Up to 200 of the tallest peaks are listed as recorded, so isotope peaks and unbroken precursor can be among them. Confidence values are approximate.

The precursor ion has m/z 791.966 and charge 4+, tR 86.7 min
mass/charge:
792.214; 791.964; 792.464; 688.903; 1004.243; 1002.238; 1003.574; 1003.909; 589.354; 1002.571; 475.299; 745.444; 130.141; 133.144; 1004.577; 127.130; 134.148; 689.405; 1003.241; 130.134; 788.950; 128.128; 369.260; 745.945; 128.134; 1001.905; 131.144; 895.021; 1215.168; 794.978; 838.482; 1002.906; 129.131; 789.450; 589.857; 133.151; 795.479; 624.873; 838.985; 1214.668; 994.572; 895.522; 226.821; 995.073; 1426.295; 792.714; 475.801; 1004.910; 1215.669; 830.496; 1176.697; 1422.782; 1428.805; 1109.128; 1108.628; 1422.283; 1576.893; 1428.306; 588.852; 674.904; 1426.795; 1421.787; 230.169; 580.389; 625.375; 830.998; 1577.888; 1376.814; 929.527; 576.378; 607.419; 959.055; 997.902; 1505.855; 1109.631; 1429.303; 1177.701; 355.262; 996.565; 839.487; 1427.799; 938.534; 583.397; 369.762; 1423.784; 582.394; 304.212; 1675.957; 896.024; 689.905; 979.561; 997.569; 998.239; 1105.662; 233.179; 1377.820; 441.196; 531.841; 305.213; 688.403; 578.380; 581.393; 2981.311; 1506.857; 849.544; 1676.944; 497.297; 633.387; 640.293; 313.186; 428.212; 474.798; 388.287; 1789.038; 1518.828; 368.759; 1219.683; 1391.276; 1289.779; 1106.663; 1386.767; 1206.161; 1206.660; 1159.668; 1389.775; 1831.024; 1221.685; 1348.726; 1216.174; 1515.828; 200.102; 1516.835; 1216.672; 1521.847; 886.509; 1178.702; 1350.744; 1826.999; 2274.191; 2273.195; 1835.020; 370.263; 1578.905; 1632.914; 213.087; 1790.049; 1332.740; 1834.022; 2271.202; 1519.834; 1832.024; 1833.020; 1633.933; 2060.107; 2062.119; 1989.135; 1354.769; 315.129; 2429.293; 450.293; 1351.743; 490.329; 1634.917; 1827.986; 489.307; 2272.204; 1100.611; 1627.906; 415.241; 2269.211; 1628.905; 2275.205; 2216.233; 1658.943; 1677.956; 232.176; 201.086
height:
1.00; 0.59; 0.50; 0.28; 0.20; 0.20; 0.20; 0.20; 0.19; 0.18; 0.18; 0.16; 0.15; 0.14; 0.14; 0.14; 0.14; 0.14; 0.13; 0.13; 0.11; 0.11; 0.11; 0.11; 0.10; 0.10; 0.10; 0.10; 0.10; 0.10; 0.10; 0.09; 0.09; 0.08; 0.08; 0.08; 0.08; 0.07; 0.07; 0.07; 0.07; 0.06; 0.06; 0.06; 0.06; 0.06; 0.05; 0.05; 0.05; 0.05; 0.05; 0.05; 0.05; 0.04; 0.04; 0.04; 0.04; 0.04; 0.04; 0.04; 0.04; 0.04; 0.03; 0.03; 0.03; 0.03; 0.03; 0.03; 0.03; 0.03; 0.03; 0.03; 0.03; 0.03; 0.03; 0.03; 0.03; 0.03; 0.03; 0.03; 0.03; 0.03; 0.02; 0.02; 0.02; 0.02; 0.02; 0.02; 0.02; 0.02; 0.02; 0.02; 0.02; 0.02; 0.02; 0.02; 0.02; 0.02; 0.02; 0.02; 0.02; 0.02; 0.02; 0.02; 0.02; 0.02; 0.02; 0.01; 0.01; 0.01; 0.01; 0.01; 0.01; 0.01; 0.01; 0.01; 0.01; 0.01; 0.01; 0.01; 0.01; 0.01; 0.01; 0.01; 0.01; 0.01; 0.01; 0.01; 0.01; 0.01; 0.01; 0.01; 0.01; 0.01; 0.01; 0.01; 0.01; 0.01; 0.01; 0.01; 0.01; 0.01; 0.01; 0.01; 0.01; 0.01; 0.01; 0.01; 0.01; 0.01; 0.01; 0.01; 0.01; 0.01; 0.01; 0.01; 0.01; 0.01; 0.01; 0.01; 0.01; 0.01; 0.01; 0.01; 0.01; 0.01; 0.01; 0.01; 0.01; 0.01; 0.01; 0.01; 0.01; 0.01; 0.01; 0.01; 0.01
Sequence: [TMTpro]-K[TMTpro]PDLDAQLVAESIAQQLEK[TMTpro]R
Confidence: very strong
Mods: a TMTpro tag on the N-terminus, a TMTpro tag on K1 and a TMTpro tag on K19
Calculated mass: 3163.8386 Da
Matched intensity: 71%
Protein match: Small ribosomal subunit protein uS3 (rpsC, Q6MJ20)
Precursor neutral mass: 3163.835 Da
Identified fragments: 127.130 reporter ion, 128.128 reporter ion, 128.134 reporter ion, 129.131 reporter ion, 130.134 reporter ion, 130.141 reporter ion, 131.144 reporter ion, 133.144 reporter ion, 133.151 reporter ion, 134.148 reporter ion, 200.102 int(AQ), 201.086 int(AE), 213.087 int(PD), 304.212 y2^2+, 305.213 intact tag, 313.186 int(AQL), 315.129 int(DAQ), 369.260 b1^2+, 369.762 b1^2+ M+1, 370.263 b1^2+ M+2, 428.212 int(LDAQ), 441.196 int(PDLD), 475.299 b3^2+, 475.801 b3^2+ M+1, 489.307 y5^2+, 531.841 b4^2+, 588.852 y7^2+, 589.354 b5^2+, 589.857 b5^2+ M+1, 607.419 y2, 624.873 b6^2+, 625.375 b6^2+ M+1, 640.293 int(PDLDAQ), 688.903 b7^2+, 689.405 b7^2+ M+1, 689.905 b7^2+ M+2, 745.444 b8^2+, 745.945 b8^2+ M+1, 788.950 y11^2+, 789.450 y11^2+ M+1, 791.964 p^4+, 792.214 p^4+ M+1, 792.464 p^4+ M+2, 792.714 p^4+ M+3, 794.978 b9^2+, 795.479 b9^2+ M+1, 830.496 b10^2+, 830.998 b10^2+ M+1, 838.482 y12^2+, 838.985 y12^2+ M+1, 839.487 y12^2+ M+2, 849.544 y4, 886.509 b11-NH3^2+, 895.021 b11^2+, 895.522 b11^2+ M+1, 896.024 b11^2+ M+2, 929.527 b12-H2O^2+, 938.534 b12^2+, 959.055 y14^2+, 994.572 y15^2+, 995.073 y15^2+ M+1, 1105.662 y6, 1106.663 y6 M+1, 1108.628 y17^2+, 1109.128 y17^2+ M+1, 1109.631 y17^2+ M+2, 1159.668 y7-NH3, 1176.697 y7, 1177.701 y7 M+1, 1178.702 y7 M+2, 1206.161 y19-NH3^2+, 1206.660 y19-NH3^2+ M+1, 1214.668 y19^2+, 1215.168 y19^2+ M+1, 1215.669 y19^2+ M+2, 1216.174 y19^2+ M+3, 1289.779 y8, 1505.855 y10, 1506.857 y10 M+1, 1576.893 y11, 1577.888 y11 M+1, 1578.905 y11 M+2, 1658.943 y12-NH3, 1675.957 y12, 1789.038 b11, 1790.049 b11 M+1, 1989.135 b13, 2216.233 y17

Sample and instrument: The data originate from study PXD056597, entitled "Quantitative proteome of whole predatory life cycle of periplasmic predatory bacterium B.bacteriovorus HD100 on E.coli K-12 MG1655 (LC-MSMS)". Source species: Bdellovibrio bacteriovorus HD100. Conditions of this sample: strain: HD100 and K-12 MG1655; material: cell pellet; genotype: wild type; medium: Ca/HEPES buffer. The proteins had been digested by trypsin. Note that the instrument was Orbitrap Fusion Lumos.